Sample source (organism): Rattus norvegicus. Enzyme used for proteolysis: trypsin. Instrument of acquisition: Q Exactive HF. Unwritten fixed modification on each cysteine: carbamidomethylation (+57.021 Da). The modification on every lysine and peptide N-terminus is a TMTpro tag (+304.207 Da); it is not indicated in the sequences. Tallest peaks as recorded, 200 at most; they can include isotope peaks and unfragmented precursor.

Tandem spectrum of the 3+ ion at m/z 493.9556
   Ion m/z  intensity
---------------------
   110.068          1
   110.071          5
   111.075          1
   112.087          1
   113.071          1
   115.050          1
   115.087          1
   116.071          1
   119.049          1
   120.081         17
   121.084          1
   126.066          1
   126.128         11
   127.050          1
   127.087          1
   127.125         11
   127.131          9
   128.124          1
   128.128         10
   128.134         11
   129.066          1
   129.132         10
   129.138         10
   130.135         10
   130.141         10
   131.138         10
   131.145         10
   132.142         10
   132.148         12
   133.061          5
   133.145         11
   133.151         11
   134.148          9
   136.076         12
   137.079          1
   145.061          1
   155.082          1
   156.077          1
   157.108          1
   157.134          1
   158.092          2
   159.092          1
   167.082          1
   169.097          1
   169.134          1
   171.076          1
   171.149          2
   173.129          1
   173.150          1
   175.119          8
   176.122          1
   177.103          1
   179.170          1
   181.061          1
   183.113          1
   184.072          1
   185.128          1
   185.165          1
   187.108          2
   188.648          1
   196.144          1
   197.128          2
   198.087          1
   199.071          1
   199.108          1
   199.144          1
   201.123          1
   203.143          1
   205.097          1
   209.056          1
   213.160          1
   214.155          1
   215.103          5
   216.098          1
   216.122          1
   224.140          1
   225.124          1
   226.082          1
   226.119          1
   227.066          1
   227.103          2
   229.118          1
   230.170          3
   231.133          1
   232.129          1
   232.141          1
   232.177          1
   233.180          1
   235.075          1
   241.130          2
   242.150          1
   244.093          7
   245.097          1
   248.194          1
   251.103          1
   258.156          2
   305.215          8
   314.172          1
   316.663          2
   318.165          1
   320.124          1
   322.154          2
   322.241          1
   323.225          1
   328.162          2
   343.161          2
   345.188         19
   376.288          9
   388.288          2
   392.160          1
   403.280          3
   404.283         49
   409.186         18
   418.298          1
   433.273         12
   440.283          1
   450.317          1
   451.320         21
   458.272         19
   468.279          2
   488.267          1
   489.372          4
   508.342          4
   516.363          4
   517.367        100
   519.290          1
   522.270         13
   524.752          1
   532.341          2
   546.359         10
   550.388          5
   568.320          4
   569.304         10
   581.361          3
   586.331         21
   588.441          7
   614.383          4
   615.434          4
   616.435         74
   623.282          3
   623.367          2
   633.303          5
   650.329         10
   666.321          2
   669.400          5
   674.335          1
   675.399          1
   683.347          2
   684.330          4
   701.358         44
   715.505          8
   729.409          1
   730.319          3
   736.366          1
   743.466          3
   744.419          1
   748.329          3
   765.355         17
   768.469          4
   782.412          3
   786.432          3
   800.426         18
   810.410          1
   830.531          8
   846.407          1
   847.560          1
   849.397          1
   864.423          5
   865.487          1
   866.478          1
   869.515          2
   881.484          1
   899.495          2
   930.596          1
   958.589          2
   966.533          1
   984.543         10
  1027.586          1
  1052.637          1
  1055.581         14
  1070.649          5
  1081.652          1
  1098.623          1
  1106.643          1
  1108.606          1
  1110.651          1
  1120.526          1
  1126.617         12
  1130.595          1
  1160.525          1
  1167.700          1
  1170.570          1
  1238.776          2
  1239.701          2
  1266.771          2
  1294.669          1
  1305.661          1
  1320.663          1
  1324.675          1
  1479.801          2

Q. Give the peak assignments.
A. 112.087 (imm. R-NH3), 126.128 (reporter ion), 127.125 (reporter ion), 127.131 (reporter ion), 128.124 (reporter ion), 128.128 (reporter ion), 128.134 (reporter ion), 129.132 (reporter ion), 129.138 (reporter ion), 130.135 (reporter ion), 130.141 (reporter ion), 131.138 (reporter ion), 131.145 (reporter ion), 132.142 (reporter ion), 132.148 (reporter ion), 133.145 (reporter ion), 133.151 (reporter ion), 134.148 (reporter ion), 157.108 (y(1)-H2O), 158.092 (y(1)-NH3), 171.149 (internal VV-CO), 173.129 (internal LS-CO), 175.119 (y(1)), 176.122 (y(1) isotope), 183.113 (internal LS-H2O), 185.165 (internal LV-CO), 187.108 (internal VD-CO), 199.144 (internal VV), 201.123 (internal LS), 205.097 (y(3)^2), 213.160 (internal LV), 214.155 (internal QL-CO), 215.103 (internal VD), 216.098 (internal DQ-CO), 235.075 (internal SM[+15.9949]), 242.150 (internal QL), 244.093 (internal DQ), 245.097 (internal DQ isotope), 258.156 (y(2)-CH4SO), 305.215 (cleaved tag), 314.172 (internal VVD), 316.663 (y(5)-H2O^2), 322.154 (y(2)), 343.161 (internal VDQ), 345.188 (y(3)-CH4SO), 376.288 (a(1)), 392.160 (y(3)-NH3), 404.283 (b(1)), 409.186 (y(3)), 458.272 (y(4)-CH4SO), 489.372 (a(2)), 517.367 (b(2)), 522.270 (y(4)), 586.331 (y(5)-CH4SO), 588.441 (a(3)), 616.435 (b(3)), 633.303 (y(5)-NH3), 650.329 (y(5)), 701.358 (y(6)-CH4SO), 715.505 (b(4)), 748.329 (y(6)-NH3), 765.355 (y(6)), 800.426 (y(7)-CH4SO), 830.531 (b(5)), 846.407 (y(7)-H2O), 864.423 (y(7)), 899.495 (y(8)-CH4SO), 930.596 (a(6)), 958.589 (b(6))

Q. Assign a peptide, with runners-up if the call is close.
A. VLVVDQLSM[+15.9949]R [0.99]